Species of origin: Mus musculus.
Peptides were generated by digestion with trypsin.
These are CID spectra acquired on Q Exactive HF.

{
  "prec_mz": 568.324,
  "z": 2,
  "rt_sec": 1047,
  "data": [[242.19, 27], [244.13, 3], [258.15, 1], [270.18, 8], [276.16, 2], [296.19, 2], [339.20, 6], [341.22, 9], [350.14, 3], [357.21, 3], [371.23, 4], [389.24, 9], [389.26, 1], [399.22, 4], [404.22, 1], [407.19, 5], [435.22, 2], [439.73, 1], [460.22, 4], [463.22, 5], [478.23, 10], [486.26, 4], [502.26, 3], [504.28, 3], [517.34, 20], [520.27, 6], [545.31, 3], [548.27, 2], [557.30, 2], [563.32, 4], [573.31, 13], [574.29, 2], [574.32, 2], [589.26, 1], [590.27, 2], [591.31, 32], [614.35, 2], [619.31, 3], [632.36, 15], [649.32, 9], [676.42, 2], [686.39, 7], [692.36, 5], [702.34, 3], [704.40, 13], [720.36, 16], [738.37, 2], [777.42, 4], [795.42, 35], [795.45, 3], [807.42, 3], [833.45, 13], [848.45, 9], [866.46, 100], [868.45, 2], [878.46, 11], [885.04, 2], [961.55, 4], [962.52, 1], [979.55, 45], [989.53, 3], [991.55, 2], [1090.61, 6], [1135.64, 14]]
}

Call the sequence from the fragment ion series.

Given a precursor m/z of 568.324 and a charge of 2+, the neutral mass equals 1134.633 Da.

From the C-terminus, the y series, with water plus one proton (19.018) as its origin:
y2 276.16: +257.14 = maybe E + K, or R + T; order not shown
y3 389.24: +113.08 = L/I
y4 517.34: +128.10 = K
y5 632.36: +115.02 = D
y6 795.42: +163.06 = Y
y7 866.46: +71.04 = A
y8 979.55: +113.09 = L/I
What remains between the final y ion and the whole peptide (MH+)? 156.09 = V with the terminal +57.02

Here is the b series, read from the N-terminus and starting from a proton (1.007):
b2 270.18: +269.17 = maybe L/I + R; order not shown
b3 341.22: +71.04 = A
b4 504.28: +163.06 = Y
b5 619.31: +115.03 = D
b 989.53: +370.22 = a stretch of undetermined residues
Final b -> MH+ less water: 128.10 = K

The complement of y 276.16 lies 129.04 from b 989.53: E

The matched peptide reads [Carbamidomethyl]-VLAYDKLEK and has a calculated mass of 1134.628 Da. These steps cannot tell L from I.

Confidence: 90%
Explained peaks:
  242.19 a(2)
  244.13 DK internal
  258.15 y(2)-H2O
  270.18 b(2)
  276.16 y(2)
  341.22 b(3)
  350.14 AYD internal
  357.21 DKL internal
  371.23 y(3)-H2O
  389.24 y(3)
  407.19 YDK internal
  463.22 LAYD internal
  478.23 AYDK internal
  486.26 DKLE internal
  504.28 b(4)
  517.34 y(4)
  520.27 YDKL internal
  591.31 a(5)
  614.35 y(5)-H2O
  619.31 b(5)
  632.36 y(5)
  777.42 y(6)-H2O
  795.42 y(6)
  848.45 y(7)-H2O
  866.46 y(7)
  961.55 y(8)-H2O
  962.52 y(8)-NH3
  979.55 y(8)
  989.53 b(8)
  1135.64 parent